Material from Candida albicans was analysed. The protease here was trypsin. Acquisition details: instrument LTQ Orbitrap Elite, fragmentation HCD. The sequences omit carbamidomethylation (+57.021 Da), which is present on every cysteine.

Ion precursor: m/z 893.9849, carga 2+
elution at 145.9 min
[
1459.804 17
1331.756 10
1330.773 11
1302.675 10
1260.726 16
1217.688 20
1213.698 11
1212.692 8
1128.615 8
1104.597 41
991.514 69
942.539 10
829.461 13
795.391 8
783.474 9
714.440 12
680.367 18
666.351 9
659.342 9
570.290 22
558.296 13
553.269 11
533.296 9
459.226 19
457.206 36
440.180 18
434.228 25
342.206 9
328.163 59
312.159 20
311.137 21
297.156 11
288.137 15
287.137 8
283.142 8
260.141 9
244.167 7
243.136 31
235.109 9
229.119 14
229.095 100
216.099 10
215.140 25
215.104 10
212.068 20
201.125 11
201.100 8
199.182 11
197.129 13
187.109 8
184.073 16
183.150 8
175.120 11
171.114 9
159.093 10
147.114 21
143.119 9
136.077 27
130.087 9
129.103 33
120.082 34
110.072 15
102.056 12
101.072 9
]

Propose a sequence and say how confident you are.
NNVELILPVDFVTADK
Estimated probability: 99%

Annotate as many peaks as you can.
229.095: b2
991.514: y9
328.163: b3
1104.597: y10
457.206: b4
120.082: F immonium
129.103: y1-H2O
243.136: int EL
434.228: y4
215.140: int EL-CO
570.290: b5
147.114: y1
311.137: b3-NH3
1217.688: y11
312.159: int PVD
212.068: b2-NH3
459.226: int PVDF
440.180: b4-NH3
680.367: y6
1459.804: y13
229.119: int VE
558.296: int PVDFV
197.129: int PV
102.056: E immonium
553.269: b5-NH3
1330.773: y12
201.125: int VT
215.104: int VD
659.342: int PVDFVT
130.087: y1-NH3
342.206: int VEL
666.351: b6-NH3
533.296: y5
795.391: y7
187.109: int VD-CO
201.100: a2

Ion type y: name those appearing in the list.
y1, y4, y5, y6, y7, y9, y10, y11, y12 and y13.

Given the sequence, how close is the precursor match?
theoretical_mz=893.9829; error=+2.2 ppm.

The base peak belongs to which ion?
Identity of m/z 229.095: b2 - the first 2 residues (NN), charge 1+.

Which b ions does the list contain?
b2, b3, b4 and b5.